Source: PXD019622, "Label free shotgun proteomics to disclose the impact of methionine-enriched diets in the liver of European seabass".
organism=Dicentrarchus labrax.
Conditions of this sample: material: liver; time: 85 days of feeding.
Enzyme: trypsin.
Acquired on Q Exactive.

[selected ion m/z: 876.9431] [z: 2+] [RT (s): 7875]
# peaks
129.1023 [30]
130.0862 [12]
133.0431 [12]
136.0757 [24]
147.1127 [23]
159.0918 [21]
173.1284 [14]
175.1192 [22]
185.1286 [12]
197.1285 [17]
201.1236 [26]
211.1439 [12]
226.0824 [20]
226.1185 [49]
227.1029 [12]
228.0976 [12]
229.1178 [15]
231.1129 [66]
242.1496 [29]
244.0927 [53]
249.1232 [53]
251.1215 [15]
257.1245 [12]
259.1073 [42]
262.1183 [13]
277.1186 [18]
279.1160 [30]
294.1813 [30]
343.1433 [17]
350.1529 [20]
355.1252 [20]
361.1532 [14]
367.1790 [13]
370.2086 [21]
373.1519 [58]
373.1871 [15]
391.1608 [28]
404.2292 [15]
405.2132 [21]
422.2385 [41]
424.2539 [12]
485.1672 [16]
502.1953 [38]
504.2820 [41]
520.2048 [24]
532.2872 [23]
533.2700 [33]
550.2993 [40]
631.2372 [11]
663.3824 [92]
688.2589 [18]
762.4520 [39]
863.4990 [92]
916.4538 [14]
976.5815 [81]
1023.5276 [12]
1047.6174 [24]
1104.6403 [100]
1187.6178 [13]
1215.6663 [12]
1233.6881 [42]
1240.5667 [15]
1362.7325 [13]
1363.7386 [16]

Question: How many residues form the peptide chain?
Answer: 15 amino acid residues.

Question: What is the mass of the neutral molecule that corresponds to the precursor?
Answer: Subtract 1.00728 from the m/z and multiply the result by 2: 1751.872 Da.

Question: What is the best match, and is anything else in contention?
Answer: EFNEEGALTVLQQFK - 99%

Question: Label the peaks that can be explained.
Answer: 147.1127 [y1] | 294.1813 [y2] | 422.2385 [y3] | 550.2993 [y4] | 663.3824 [y5] | 762.4520 [y6] | 863.4990 [y7] | 976.5815 [y8] | 1047.6174 [y9] | 1104.6403 [y10] | 1233.6881 [y11] | 1362.7325 [y12] | 277.1186 [b2] | 391.1608 [b3] | 520.2048 [b4] | 129.1023 [y1-H2O] | 130.0862 [y1-NH3] | 404.2292 [y3-H2O] | 405.2132 [y3-NH3] | 532.2872 [y4-H2O] | 533.2700 [y4-NH3] | 1215.6663 [y11-H2O] | 259.1073 [b2-H2O] | 373.1519 [b3-H2O] | 502.1953 [b4-H2O] | 631.2372 [b5-H2O] | 688.2589 [b6-H2O] | 249.1232 [a2] | 173.1284 [internal TV-CO] | 185.1286 [internal AL] | 201.1236 [internal TV] | 226.0824 [internal NE-H2O] | 242.1496 [internal LQ] | 244.0927 [internal NE] | 257.1245 [internal QQ] | 262.1183 [internal FN] | 370.2086 [internal LQQ] | 1363.7386 [y12 isotope]